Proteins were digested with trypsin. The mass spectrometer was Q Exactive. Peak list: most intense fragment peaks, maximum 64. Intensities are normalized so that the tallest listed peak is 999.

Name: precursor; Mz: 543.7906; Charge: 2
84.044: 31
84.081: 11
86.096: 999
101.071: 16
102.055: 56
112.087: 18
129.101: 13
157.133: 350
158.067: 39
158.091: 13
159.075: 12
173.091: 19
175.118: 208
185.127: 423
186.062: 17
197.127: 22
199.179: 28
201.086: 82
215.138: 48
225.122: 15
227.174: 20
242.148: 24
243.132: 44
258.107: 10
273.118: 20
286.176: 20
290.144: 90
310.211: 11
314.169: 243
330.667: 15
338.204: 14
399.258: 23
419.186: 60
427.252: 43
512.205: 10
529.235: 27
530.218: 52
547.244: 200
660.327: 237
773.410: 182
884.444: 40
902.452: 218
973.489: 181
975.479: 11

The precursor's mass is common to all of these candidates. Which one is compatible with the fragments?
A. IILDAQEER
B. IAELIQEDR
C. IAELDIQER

Answer: B

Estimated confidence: 99%
Fragment ions:
* 84.044 = imm(E-H2O)
* 86.096 = imm(L/I)
* 101.071 = imm(Q)
* 102.055 = imm(E)
* 112.087 = imm(R-NH3)
* 157.133 = a2
* 158.091 = y1-NH3
* 173.091 = int. AE-CO
* 175.118 = y1
* 185.127 = b2
* 199.179 = int. LI-CO
* 201.086 = int. AE
* 215.138 = int. EL-CO
* 225.122 = int. EL-H2O
* 227.174 = int. LI
* 242.148 = int. IQ
* 243.132 = int. EL
* 258.107 = int. QE
* 273.118 = y2-NH3
* 286.176 = a3
* 290.144 = y2
* 314.169 = b3
* 330.667 = y5(2+)
* 399.258 = a4
* 419.186 = y3
* 427.252 = b4
* 529.235 = y4-H2O
* 530.218 = y4-NH3
* 547.244 = y4
* 660.327 = y5
* 773.410 = y6
* 884.444 = y7-H2O
* 902.452 = y7
* 973.489 = y8